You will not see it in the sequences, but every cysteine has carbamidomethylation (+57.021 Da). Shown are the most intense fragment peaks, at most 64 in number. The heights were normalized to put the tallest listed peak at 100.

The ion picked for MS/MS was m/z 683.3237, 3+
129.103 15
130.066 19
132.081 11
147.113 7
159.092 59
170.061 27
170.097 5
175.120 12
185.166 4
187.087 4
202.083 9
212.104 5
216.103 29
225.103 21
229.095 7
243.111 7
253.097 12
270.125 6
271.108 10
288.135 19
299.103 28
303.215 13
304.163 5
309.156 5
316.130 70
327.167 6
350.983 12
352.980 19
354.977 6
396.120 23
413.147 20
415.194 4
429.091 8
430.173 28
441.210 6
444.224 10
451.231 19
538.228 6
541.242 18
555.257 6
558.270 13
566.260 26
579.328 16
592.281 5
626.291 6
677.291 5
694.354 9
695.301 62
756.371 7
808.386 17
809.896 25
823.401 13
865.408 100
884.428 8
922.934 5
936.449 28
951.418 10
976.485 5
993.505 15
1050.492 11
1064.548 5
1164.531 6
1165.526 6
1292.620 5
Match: KWENPTQNNAGLEDFER
Match probability: 90%
Modifications: none
Monoisotopic mass: 2046.9395 Da
Mass error: +4.8 ppm
Intensity explained: 59%
Cleavages seen: 13 of 16
Ions assigned:
y7 865.408
internal WE 316.130
y5 695.301
imm(W) 159.092
y8 936.449
internal WEN 430.173
y4 566.260
y3 451.231
internal WE-28 288.135
b4-17 541.242
y6 808.386
b4 558.270
y1 175.120
y9 1050.492
b3 444.224
y16-18(2+) 951.418
b7 884.428
b6 756.371
internal NN 229.095
internal QN 243.111
y10+i 1165.526
internal PTQNNA 626.291
internal NPTQ 441.210
internal PTQ 327.167
y10 1164.531
internal PTQNN 555.257
internal PTQ-18 309.156
y2 304.163
y5-18 677.291
internal NP 212.104
b10(2+) 592.281

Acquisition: The specimen is from Homo sapiens. Enzyme used for proteolysis: trypsin. Method used for fragmentation: HCD.